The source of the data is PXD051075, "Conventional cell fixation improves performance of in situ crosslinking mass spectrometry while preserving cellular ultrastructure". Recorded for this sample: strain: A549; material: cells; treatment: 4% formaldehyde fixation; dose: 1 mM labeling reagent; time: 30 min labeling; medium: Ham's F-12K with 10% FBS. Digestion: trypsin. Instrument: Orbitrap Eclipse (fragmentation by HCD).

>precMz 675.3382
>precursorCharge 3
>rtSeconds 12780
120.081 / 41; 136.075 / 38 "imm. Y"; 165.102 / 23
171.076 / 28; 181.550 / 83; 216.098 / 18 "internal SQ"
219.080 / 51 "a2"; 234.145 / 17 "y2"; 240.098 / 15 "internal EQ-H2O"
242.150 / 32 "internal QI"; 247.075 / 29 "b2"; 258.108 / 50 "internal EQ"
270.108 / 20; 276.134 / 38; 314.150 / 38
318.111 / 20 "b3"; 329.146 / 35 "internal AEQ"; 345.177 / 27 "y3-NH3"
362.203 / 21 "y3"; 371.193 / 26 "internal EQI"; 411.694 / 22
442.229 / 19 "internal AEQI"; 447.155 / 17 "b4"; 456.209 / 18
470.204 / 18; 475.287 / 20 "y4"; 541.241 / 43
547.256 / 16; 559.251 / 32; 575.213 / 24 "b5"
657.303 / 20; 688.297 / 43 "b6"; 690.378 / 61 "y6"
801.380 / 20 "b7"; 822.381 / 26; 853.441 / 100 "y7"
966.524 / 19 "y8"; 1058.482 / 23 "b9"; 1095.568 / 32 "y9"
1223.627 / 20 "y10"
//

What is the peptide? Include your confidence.
N[Deamidated]MAEQIIQEIYSQIQSK
Assignment confidence: 98%

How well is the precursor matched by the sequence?
m/z (calc) = 675.3383; error = -0.2 ppm.

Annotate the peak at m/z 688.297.
At m/z 688.297 the ion is b6, which denotes the first 6 residues (NMAEQI), charge 1+.

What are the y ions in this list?
y2, y3, y4, y6, y7, y8, y9 and y10.

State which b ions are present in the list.
b2, b3, b4, b5, b6, b7 and b9.